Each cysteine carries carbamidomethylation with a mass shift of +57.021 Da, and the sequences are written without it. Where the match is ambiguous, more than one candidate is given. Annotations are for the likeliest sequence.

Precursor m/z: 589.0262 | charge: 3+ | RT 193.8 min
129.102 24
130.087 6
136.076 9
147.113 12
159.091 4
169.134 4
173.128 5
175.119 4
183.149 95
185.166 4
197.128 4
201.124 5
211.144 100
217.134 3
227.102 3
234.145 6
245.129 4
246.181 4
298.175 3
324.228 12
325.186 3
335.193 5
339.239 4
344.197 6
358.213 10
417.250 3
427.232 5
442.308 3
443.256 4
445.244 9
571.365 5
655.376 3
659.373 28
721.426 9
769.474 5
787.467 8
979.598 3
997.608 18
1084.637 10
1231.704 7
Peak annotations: y1 +K 147.113 | y2 +S 234.145 | y3 +T 335.193 | y6 +PVQ 659.373 | y7 +K 787.467 | y9 +PI 997.608 | y10 +S 1084.637 | y11 +F 1231.704 | y13^2 +PL 721.426 | b2 +PL 211.144 | b3 +L 324.228 | y1-H2O 129.102 | y1-NH3 130.087 | y4-H2O 445.244 | y9-H2O 979.598 | a2 183.149 | internal PV-CO 169.134 | internal PV 197.128 | internal SPI 298.175 | internal PVQ 325.186 | internal PIK 339.239 | internal PLF 358.213
Candidates:
1. PLLPLFSPIKPVQTSK (prob. 0.99)
Modifications: none; Chemical formula: C85H141N19O21; Monoisotopic mass: 1764.0549 Da; Precursor error: +1.0 ppm; Explained intensity: 83%; Bonds covered: 10 of 15; Neutral mass: 1764.057 Da; Order not shown by the fragments: P1-L2, P4-L5, P8-I9, P11-Q13

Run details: Sample organism: Homo sapiens. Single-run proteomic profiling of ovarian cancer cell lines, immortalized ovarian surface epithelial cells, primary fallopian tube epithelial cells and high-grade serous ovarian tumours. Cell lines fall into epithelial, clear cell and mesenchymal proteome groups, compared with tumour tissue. The sample: material: cell line; strain: JHOS4. The protease here was trypsin. The data were collected using HCD fragmentation.